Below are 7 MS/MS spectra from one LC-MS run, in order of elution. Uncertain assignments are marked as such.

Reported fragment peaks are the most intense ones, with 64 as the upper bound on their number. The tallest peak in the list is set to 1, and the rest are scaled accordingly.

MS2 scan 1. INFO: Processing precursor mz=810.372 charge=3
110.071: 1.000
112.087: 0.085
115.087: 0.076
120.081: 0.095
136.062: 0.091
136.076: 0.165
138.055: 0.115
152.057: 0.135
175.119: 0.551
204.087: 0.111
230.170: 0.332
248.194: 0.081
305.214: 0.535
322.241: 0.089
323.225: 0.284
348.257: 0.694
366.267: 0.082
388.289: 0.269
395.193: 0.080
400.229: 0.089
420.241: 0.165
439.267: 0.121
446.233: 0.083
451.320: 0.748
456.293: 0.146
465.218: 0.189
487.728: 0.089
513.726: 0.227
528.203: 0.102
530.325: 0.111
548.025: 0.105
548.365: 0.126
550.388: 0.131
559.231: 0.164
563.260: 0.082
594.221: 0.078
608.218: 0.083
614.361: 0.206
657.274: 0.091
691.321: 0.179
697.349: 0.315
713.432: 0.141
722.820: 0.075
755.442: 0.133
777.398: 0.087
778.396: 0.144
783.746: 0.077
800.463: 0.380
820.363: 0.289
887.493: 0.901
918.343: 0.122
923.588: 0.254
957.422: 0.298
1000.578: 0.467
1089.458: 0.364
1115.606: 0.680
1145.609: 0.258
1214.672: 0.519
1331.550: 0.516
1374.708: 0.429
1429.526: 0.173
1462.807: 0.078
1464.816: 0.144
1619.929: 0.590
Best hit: (+304.21)-DS(+79.97)SDEHC(+57.02)VDISSVGTPLAR
Reliability: 0.50
Close rivals: (+304.21)-DSS(+79.97)DEHC(+57.02)VDISSVGTPLAR (0.45)
Peak annotations under the best match: 175.119 -> y(1)+, 456.293 -> y(4)+, 614.361 -> y(6)+, 713.432 -> y(7)+, 800.463 -> y(8)+, 887.493 -> y(9)+, 1000.578 -> y(10)+, 1115.606 -> y(11)+, 1214.672 -> y(12)+, 1374.708 -> y(13)+, 420.241 -> b(1)+, 918.343 -> b(5)+, 528.203 -> b(6)++, 608.218 -> b(7)++, 1429.526 -> b(9)+, 439.267 -> y(4)-NH3+, 691.321 -> b(4)-H3PO4+, 820.363 -> b(5)-H3PO4+, 957.422 -> b(6)-H3PO4+, 559.231 -> b(7)-H3PO4++, 1331.550 -> b(9)-H3PO4+, 722.820 -> b(10)-H3PO4++, 110.071 -> imm(H), 112.087 -> imm(R-NH3), 305.214 -> tag ion

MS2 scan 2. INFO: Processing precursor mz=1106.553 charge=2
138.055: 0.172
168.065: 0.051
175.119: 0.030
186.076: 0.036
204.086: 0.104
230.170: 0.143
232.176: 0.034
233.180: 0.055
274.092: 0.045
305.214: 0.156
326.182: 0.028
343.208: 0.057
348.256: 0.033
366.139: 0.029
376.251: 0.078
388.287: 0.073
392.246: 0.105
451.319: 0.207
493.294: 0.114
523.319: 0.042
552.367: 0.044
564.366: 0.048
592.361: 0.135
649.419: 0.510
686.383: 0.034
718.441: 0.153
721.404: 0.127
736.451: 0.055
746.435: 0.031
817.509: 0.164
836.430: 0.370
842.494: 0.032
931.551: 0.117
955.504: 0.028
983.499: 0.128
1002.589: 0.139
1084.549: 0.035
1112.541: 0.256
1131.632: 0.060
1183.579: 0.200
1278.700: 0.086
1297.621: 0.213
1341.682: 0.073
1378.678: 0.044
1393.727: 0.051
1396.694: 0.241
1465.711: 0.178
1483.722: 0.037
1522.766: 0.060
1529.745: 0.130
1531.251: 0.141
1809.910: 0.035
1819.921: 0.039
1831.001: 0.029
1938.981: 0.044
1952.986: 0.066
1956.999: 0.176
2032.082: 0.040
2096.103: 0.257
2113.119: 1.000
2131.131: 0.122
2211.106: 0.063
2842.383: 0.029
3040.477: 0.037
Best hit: (+304.21)-STVEDFEANVS(+79.97)PTK(+304.21)
Reliability: 0.99
Close rivals: none in contention
Mods: a TMTpro tag on the N-terminus, phosphorylation on S11 and a TMTpro tag on K14 | Chemical formula: C81[13C]14H153N18[15N]4O35P | Intensity explained: 53%
Peak annotations: 451.319 -> y(1)+, 552.367 -> y(2)+, 649.419 -> y(3)+, 392.246 -> b(1)+, 493.294 -> b(2)+, 592.361 -> b(3)+, 721.404 -> b(4)+, 836.430 -> b(5)+, 983.499 -> b(6)+, 1112.541 -> b(7)+, 1183.579 -> b(8)+, 1297.621 -> b(9)+, 1396.694 -> b(10)+, 718.441 -> y(4)-H3PO4+, 817.509 -> y(5)-H3PO4+, 931.551 -> y(6)-H3PO4+, 1002.589 -> y(7)-H3PO4+, 1131.632 -> y(8)-H3PO4+, 1278.700 -> y(9)-H3PO4+, 1393.727 -> y(10)-H3PO4+, 1522.766 -> y(11)-H3PO4+, 1378.678 -> b(10)-H2O+, 1465.711 -> b(11)-H3PO4+, 564.366 -> a(3)+, 955.504 -> a(6)+, 1084.549 -> a(7)+, 305.214 -> tag ion

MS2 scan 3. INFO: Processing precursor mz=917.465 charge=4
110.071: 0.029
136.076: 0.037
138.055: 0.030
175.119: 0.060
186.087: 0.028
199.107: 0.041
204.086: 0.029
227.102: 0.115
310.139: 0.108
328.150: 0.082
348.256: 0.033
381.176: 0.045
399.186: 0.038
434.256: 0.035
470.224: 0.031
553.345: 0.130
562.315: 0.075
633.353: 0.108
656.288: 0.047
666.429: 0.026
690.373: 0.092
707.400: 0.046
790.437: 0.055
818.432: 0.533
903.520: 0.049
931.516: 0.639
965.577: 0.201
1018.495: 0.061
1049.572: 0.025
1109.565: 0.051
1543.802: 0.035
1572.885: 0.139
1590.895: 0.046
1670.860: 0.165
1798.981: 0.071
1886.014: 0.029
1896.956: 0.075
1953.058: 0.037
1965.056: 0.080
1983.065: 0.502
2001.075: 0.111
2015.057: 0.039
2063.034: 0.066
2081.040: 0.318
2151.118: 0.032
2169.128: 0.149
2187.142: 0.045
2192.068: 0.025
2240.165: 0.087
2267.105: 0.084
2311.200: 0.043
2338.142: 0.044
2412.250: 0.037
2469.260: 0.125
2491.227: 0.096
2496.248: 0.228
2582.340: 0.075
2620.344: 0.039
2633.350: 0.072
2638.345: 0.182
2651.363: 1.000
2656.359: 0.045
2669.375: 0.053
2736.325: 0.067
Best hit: (+304.21)-EQAGQIPETAAGEPSPEPPRTSS(+79.97)PTTLPPLAR
Reliability: 0.75
Close rivals: (+304.21)-EQAGQIPETAAGEPSPEPPRTS(+79.97)SPTTLPPLAR (0.15); (+304.21)-EQAGQIPETAAGEPSPEPPRT(+79.97)SSPTTLPPLAR (0.05)
Peak annotations under the best match: 175.119 -> y(1)+, 553.345 -> y(5)+, 666.429 -> y(6)+, 965.577 -> y(9)+, 1670.860 -> y(15)+, 1896.956 -> y(17)+, 2081.040 -> y(19)+, 2267.105 -> y(21)+, 2338.142 -> y(22)+, 2736.325 -> y(26)+, 434.256 -> b(1)+, 562.315 -> b(2)+, 633.353 -> b(3)+, 690.373 -> b(4)+, 818.432 -> b(5)+, 931.516 -> b(6)+, 1572.885 -> y(15)-H3PO4+, 1798.981 -> y(17)-H3PO4+, 1886.014 -> y(18)-H3PO4+, 1983.065 -> y(19)-H3PO4+, 2063.034 -> y(19)-H2O+, 2192.068 -> y(20)-H2O+, 2169.128 -> y(21)-H3PO4+, 2240.165 -> y(22)-H3PO4+, 2311.200 -> y(23)-H3PO4+, 2412.250 -> y(24)-H3PO4+, 2638.345 -> y(26)-H3PO4+, 790.437 -> a(5)+, 903.520 -> a(6)+, 186.087 -> GQ internal, 199.107 -> PT internal, 227.102 -> PE internal, 310.139 -> PET-H2O internal, 328.150 -> PET internal, 399.186 -> PETA internal, 470.224 -> PETAA internal

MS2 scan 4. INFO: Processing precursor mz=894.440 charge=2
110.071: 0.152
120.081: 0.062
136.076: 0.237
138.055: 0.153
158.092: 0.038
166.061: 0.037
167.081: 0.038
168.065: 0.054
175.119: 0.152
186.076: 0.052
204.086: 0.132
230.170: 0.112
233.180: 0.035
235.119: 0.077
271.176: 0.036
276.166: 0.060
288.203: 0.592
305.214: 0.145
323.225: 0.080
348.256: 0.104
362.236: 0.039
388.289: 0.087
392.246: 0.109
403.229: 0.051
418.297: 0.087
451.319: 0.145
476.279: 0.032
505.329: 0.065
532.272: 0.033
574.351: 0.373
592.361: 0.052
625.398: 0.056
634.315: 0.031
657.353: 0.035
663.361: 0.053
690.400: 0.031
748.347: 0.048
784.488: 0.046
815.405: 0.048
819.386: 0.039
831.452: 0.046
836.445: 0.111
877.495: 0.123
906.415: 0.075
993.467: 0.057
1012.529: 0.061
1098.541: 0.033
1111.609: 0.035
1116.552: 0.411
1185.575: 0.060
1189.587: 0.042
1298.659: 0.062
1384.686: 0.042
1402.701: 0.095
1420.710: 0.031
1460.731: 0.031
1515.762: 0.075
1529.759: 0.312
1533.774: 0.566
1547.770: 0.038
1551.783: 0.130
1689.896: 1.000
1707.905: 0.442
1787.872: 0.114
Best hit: (+304.21)-SLS(+79.97)PLSASEEDLR
Reliability: 0.99
Close rivals: none in contention
Mods: a TMTpro tag on the N-terminus and phosphorylation on S3 | Chemical formula: C66[13C]7H124N17[15N]2O30P | Intensity explained: 33%
Peak annotations: 175.119 -> y(1)+, 288.203 -> y(2)+, 403.229 -> y(3)+, 532.272 -> y(4)+, 748.347 -> y(6)+, 819.386 -> y(7)+, 906.415 -> y(8)+, 1116.552 -> y(10)+, 392.246 -> b(1)+, 505.329 -> b(2)+, 158.092 -> y(1)-NH3+, 271.176 -> y(2)-NH3+, 1098.541 -> y(10)-H2O+, 1185.575 -> y(11)-H3PO4+, 1298.659 -> y(12)-H3PO4+, 574.351 -> b(3)-H3PO4+, 784.488 -> b(5)-H3PO4+, 1402.701 -> b(11)-H3PO4+, 1787.872 -> p+, 305.214 -> tag ion

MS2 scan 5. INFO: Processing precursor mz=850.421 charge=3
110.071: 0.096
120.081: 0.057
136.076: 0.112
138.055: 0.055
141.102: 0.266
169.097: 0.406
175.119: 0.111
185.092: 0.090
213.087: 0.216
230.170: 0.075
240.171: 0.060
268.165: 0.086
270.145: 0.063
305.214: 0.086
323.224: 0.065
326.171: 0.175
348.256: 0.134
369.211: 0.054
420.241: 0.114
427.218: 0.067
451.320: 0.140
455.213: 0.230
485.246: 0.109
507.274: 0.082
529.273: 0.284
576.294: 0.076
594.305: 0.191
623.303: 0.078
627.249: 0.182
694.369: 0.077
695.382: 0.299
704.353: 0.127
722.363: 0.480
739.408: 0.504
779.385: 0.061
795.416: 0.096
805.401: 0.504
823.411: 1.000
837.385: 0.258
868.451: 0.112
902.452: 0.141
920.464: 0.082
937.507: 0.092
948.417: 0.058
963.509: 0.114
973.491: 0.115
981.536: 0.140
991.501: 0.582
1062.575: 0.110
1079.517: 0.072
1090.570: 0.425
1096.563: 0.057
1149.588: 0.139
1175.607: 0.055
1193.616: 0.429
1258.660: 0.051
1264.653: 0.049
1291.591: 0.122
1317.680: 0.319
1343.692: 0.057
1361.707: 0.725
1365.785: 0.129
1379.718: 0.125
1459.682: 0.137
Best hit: (+304.21)-DSSQTPAVPAPDLEPIPSTS(+79.97)R
Reliability: 0.45
Close rivals: (+304.21)-DSSQTPAVPAPDLEPIPS(+79.97)TSR (0.35); (+304.21)-DSSQTPAVPAPDLEPIPST(+79.97)SR (0.15)
Peak annotations under the best match: 175.119 -> y(1)+, 627.249 -> y(5)+, 837.385 -> y(7)+, 1079.517 -> y(9)+, 1291.591 -> y(11)+, 1459.682 -> y(13)+, 420.241 -> b(1)+, 507.274 -> b(2)+, 594.305 -> b(3)+, 722.363 -> b(4)+, 823.411 -> b(5)+, 920.464 -> b(6)+, 991.501 -> b(7)+, 1090.570 -> b(8)+, 1258.660 -> b(10)+, 529.273 -> y(5)-H3PO4+, 739.408 -> y(7)-H3PO4+, 868.451 -> y(8)-H3PO4+, 948.417 -> y(8)-H2O+, 981.536 -> y(9)-H3PO4+, 1096.563 -> y(10)-H3PO4+, 1193.616 -> y(11)-H3PO4+, 1264.653 -> y(12)-H3PO4+, 1361.707 -> y(13)-H3PO4+, 576.294 -> b(3)-H2O+, 704.353 -> b(4)-H2O+, 805.401 -> b(5)-H2O+, 902.452 -> b(6)-H2O+, 973.491 -> b(7)-H2O+, 694.369 -> a(4)+, 795.416 -> a(5)+, 963.509 -> a(7)+, 1062.575 -> a(8)+, 141.102 -> PA-CO internal, 169.097 -> PA internal, 185.092 -> PS internal, 213.087 -> PD internal, 268.165 -> PAV internal, 270.145 -> TPA internal, 326.171 -> PDL internal, 369.211 -> TPAV internal, 455.213 -> PDLE internal, 623.303 -> PAPDLE internal, 305.214 -> tag ion

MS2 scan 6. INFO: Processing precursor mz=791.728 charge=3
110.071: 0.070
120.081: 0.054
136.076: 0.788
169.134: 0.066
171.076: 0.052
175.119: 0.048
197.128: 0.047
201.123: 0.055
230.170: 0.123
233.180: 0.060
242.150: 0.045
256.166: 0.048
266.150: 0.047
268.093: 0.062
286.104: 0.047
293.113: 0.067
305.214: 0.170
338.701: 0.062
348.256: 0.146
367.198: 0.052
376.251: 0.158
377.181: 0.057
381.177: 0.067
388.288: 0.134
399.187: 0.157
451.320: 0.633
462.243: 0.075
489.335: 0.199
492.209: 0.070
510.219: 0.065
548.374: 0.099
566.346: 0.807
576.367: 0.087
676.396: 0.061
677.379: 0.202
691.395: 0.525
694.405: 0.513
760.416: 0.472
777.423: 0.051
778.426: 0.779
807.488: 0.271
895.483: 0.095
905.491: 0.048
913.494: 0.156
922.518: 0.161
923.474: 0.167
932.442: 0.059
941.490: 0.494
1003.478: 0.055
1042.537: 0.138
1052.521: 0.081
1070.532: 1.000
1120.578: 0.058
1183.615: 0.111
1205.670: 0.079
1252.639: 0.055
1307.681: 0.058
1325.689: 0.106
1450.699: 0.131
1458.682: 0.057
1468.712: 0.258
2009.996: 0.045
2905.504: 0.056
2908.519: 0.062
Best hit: (+304.21)-ALSDSYELS(+79.97)TDLQDK(+304.21)
Reliability: 0.90
Close rivals: (+304.21)-ALSDSYELST(+79.97)DLQDK(+304.21) (0.10)
Mods: a TMTpro tag on the N-terminus, phosphorylation on S9 and a TMTpro tag on K15 | Chemical formula: C87[13C]14H164N19[15N]4O39P | Intensity explained: 80%
Peak annotations under the best match: 451.320 -> y(1)+, 566.346 -> y(2)+, 694.405 -> y(3)+, 807.488 -> y(4)+, 922.518 -> y(5)+, 376.251 -> b(1)+, 489.335 -> b(2)+, 576.367 -> b(3)+, 691.395 -> b(4)+, 778.426 -> b(5)+, 941.490 -> b(6)+, 1070.532 -> b(7)+, 1183.615 -> b(8)+, 676.396 -> y(3)-H2O+, 677.379 -> y(3)-NH3+, 338.701 -> y(3)-H2O++, 905.491 -> y(5)-NH3+, 1205.670 -> y(8)-H3PO4+, 760.416 -> b(5)-H2O+, 923.474 -> b(6)-H2O+, 1052.521 -> b(7)-H2O+, 1252.639 -> b(9)-H3PO4+, 1468.712 -> b(11)-H3PO4+, 348.256 -> a(1)+, 548.374 -> a(3)+, 913.494 -> a(6)+, 1042.537 -> a(7)+, 201.123 -> LS internal, 242.150 -> LQ internal, 293.113 -> YE internal, 136.076 -> imm(Y), 305.214 -> tag ion

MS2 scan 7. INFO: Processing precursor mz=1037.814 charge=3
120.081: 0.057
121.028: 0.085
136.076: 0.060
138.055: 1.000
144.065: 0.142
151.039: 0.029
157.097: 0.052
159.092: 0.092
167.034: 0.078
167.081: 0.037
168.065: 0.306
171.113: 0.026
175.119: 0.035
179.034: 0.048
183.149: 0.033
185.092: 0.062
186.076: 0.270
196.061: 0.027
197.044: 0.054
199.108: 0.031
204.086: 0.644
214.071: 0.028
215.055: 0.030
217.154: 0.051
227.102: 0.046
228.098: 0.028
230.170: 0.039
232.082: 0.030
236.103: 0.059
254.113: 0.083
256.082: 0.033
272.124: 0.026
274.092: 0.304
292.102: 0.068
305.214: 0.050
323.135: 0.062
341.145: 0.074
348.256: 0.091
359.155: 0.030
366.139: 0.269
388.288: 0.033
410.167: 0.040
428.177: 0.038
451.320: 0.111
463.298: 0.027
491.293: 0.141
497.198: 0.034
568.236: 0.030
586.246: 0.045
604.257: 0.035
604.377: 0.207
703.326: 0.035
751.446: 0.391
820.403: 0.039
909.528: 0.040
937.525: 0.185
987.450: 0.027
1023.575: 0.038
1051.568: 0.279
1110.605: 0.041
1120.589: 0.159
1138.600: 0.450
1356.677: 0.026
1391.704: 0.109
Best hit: (+304.21)-WLFWNSPSSPSSSAAGSAS(+79.97)PSSSSSAVV
Reliability: 0.45
Close rivals: (+304.21)-WLFWNSPSS(+79.97)PSSSAAGSASPSSSSSAVV (0.25); (+304.21)-WLFWNSPSSPSSSAAGS(+79.97)ASPSSSSSAVV (0.05)
Peak annotations under the best match: 217.154 -> y(2)+, 820.403 -> y(9)+, 491.293 -> b(1)+, 604.377 -> b(2)+, 751.446 -> b(3)+, 937.525 -> b(4)+, 1051.568 -> b(5)+, 1138.600 -> b(6)+, 1120.589 -> b(6)-H2O+, 1391.704 -> b(9)-H2O+, 463.298 -> a(1)+, 909.528 -> a(4)+, 1023.575 -> a(5)+, 1110.605 -> a(6)+, 254.113 -> SPS-H2O internal, 272.124 -> SPS internal, 359.155 -> SPSS internal, 120.081 -> imm(F), 159.092 -> imm(W), 305.214 -> tag ion

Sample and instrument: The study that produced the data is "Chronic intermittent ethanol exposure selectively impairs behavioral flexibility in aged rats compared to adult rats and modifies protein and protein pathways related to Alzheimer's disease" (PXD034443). Sampled organism(s): Rattus norvegicus. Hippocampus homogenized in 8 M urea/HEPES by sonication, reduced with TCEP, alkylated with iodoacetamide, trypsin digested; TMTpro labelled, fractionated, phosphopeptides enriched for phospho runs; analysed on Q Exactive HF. Recorded for this sample: material: hippocampus; time: aged (70 weeks old at start); extract: phosphopeptide enrichment; tmt mix: ethanol gavage and water gavage rats; fraction: 5. Digestion of the proteins employed trypsin. Spectrometer: Q Exactive HF.